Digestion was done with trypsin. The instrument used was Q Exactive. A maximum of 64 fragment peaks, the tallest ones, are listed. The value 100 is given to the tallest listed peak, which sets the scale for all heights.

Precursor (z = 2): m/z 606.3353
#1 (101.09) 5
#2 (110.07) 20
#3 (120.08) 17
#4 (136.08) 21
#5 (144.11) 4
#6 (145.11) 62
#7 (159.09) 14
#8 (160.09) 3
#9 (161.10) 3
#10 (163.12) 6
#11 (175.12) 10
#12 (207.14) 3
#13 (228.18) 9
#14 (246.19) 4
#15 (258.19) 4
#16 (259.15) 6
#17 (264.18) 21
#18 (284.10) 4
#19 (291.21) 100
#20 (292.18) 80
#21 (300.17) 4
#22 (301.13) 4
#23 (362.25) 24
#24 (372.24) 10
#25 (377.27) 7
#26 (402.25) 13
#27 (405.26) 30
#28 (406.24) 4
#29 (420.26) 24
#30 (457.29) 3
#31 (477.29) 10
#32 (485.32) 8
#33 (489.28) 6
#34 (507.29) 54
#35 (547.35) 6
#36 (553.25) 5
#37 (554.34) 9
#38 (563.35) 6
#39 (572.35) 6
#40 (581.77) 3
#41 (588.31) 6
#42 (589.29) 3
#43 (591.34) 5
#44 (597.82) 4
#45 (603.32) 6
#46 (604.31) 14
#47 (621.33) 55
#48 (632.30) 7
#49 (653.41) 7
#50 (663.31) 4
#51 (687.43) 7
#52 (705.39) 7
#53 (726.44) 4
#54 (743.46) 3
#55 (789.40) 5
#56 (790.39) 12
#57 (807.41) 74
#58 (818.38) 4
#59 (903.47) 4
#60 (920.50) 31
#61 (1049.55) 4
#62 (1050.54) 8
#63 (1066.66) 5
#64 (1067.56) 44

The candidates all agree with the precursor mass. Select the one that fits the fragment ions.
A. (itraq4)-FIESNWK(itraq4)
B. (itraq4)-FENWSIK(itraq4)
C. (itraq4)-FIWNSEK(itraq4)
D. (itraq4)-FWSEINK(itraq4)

Answer: C
The counts of b and y ions that match are 8 for A, 3 for B, 10 for C and 5 for D.

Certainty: 99%
Assignments:
- 291.21: y1
- 292.18: b1
- 807.41: y5
- 145.11: cleaved tag
- 621.33: y4
- 507.29: y3
- 920.50: y6
- 405.26: b2
- 420.26: y2
- 264.18: a1
- 120.08: imm. F
- 604.31: y4-NH3
- 159.09: imm. W
- 402.25: y2-H2O
- 790.39: y5-NH3
- 705.39: b4
- 377.27: a2
- 563.35: a3
- 489.28: y3-H2O
- 603.32: y4-H2O
- 789.40: y5-H2O
- 591.34: b3
- 903.47: y6-NH3
- 597.82: precursor-NH3(2+)
- 301.13: internal WN
- 300.17: internal IW